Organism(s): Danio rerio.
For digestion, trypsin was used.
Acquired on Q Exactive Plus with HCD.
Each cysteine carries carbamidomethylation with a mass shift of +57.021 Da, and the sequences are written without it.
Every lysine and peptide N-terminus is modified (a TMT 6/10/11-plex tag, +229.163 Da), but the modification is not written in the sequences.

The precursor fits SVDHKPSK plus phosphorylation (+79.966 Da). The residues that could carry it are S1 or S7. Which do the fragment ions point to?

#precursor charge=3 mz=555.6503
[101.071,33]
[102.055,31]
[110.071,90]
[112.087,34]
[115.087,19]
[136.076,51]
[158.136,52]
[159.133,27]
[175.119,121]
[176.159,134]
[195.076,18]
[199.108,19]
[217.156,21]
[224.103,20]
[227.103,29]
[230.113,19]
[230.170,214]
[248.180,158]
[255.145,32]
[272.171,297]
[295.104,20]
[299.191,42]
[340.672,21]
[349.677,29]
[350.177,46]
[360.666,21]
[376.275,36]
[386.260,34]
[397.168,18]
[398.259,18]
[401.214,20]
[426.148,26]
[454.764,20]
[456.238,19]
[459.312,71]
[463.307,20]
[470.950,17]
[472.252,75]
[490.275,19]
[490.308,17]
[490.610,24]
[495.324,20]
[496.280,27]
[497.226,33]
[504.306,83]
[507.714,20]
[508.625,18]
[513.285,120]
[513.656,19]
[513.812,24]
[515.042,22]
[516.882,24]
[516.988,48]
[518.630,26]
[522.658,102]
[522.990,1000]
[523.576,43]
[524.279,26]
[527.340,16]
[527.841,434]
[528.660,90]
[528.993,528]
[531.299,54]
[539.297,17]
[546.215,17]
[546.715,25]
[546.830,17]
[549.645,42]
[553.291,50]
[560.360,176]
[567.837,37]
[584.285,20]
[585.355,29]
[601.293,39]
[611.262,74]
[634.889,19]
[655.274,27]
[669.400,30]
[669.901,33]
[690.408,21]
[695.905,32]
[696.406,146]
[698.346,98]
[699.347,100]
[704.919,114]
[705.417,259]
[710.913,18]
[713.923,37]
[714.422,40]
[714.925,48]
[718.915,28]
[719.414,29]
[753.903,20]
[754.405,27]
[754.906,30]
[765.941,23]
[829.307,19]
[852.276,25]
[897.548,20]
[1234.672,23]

site: S1 | peptide: S[+79.9663]VDHKPSK. Judged by y5²⁺ at 527.841, y3 at 560.360 and b3 at 611.262, the fit is to S1 and not to S7.

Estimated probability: 99%
Peak labels:
y1	376.275
y2	463.307
y3	560.360
y4²⁺	459.312
y5²⁺	527.841
y6²⁺	585.355
y7²⁺	634.889
b1	397.168
b3	611.262
b5²⁺	553.291
y3-NH3²⁺	272.171
b2-H3PO4	398.259
b3-H3PO4	513.285
b5-H3PO4²⁺	504.306
parent-H3PO4³⁺	522.990
parent-H2O³⁺	549.645
imm(H)	110.071
intact tag	230.170